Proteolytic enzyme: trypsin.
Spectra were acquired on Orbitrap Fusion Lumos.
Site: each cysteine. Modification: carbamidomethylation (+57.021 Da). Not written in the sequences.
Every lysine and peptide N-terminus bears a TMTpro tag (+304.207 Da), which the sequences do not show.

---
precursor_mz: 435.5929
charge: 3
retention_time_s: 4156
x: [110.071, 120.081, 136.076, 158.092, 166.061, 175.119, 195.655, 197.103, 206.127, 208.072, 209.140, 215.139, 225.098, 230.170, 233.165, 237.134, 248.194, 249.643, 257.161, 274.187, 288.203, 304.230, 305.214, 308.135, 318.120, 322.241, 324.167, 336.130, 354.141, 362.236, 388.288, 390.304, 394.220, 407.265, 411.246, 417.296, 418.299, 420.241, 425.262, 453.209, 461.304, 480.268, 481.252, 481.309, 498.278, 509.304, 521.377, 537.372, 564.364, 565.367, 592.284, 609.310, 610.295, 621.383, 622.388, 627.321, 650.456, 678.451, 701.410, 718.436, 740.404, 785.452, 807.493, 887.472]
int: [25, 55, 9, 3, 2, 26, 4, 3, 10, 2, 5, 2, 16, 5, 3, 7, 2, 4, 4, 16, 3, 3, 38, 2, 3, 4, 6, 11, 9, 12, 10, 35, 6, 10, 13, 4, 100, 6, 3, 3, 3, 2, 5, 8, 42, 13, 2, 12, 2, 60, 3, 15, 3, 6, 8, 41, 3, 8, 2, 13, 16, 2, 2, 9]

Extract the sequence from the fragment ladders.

The precursor ion at m/z 435.5929 carries charge 3+, so its neutral mass is 1303.757 Da.

Reading the y ions from the C-terminus, with water plus a proton (19.018) as the start:
y1 175.119: +156.101 = R
y2 274.187: +99.068 = V
y3 411.246: +137.059 = H
y4 498.278: +87.032 = S
y5 627.321: +129.043 = E
y6 740.404: +113.083 = L/I
y7 887.472: +147.068 = F
Step from the final y ion to the whole peptide (MH+): 417.29 = L/I with the terminal +304.21

Reading from the N-terminal end, the b series starts at a proton (1.007):
b1 418.299: +417.292 = L/I with the terminal +304.21
b2 565.367: +147.068 = F
b3 678.451: +113.084 = L/I
b4 807.493: +129.042 = E

The matched peptide reads IFLESHVR and has a calculated mass of 1303.757 Da. These steps cannot tell L from I.

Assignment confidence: 99%
Assignments:
b1: 418.30
b2: 565.37
imm(F): 120.08
y4: 498.28
y5: 627.32
tag ion: 305.21
a1: 390.30
y1: 175.12
imm(H): 110.07
y6: 740.40
SH internal: 225.10
y2: 274.19
y5-H2O: 609.31
y3: 411.25
a2: 537.37
ESH-H2O internal: 336.13
y3^2: 206.13
y7: 887.47
ESH internal: 354.14
b3: 678.45
HV internal: 237.13
y3-NH3: 394.22
SHV internal: 324.17
y4-NH3: 481.25
HV-CO internal: 209.14
y4^2: 249.64
y2-NH3: 257.16
a3: 650.46
y5-NH3: 610.30
ESHV internal: 453.21
y1-NH3: 158.09
SH-CO internal: 197.10
y4-H2O: 480.27
b4: 807.49